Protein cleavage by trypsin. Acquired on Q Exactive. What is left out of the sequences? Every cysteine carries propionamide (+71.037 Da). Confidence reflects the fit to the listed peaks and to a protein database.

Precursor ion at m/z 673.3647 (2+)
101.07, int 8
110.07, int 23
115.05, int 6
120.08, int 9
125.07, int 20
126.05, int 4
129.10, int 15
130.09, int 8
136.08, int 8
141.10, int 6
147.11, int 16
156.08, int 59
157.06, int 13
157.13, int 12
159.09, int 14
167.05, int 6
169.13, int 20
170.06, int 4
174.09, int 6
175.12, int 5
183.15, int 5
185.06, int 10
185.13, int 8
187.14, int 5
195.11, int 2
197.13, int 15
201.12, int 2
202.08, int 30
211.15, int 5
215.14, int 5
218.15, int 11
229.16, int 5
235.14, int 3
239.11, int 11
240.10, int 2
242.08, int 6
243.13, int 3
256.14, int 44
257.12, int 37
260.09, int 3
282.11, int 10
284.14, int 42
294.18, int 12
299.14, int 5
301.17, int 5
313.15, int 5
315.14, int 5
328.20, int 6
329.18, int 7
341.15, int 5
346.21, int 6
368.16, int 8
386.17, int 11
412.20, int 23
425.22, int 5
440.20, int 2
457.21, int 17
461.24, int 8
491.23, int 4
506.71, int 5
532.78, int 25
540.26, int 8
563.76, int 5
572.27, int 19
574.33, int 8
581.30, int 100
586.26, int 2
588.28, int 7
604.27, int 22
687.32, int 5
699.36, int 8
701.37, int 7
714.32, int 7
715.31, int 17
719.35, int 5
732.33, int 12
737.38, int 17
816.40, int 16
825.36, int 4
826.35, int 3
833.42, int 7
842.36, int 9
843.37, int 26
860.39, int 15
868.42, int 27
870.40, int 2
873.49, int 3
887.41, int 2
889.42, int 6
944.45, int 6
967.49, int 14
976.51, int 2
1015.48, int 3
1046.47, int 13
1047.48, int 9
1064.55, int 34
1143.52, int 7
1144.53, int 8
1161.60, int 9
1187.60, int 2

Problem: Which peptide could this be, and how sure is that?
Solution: IAPPVMYLDQAK (99%)

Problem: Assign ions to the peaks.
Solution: {"147.11": "y(1)", "218.15": "y(2)", "346.21": "y(3)", "461.24": "y(4)", "574.33": "y(5)", "737.38": "y(6)", "868.42": "y(7)", "967.49": "y(8)", "1064.55": "y(9)", "532.78": "y(9)^2", "1161.60": "y(10)", "581.30": "y(10)^2", "185.13": "b(2)", "129.10": "y(1)-H2O", "130.09": "y(1)-NH3", "201.12": "y(2)-NH3", "328.20": "y(3)-H2O", "329.18": "y(3)-NH3", "157.13": "a(2)", "294.18": "internal PPV", "425.22": "internal PPVM", "491.23": "internal PVMY", "588.28": "internal PPVMY", "701.37": "internal PPVMYL", "719.35": "internal PVMYLD", "101.07": "Imm-Q", "136.08": "Imm-Y"}

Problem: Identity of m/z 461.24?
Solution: The signal at m/z 461.24 is annotated y(4): the last 4 residues (DQAK), charge 1+.

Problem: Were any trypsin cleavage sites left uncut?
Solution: None.

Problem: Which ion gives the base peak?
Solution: For m/z 581.30, the assignment is y(10)^2: the last 10 residues (PPVMYLDQAK), charge 2+.

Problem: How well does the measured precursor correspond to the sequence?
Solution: A theoretical m/z of 673.3629 puts the error at +2.7 ppm.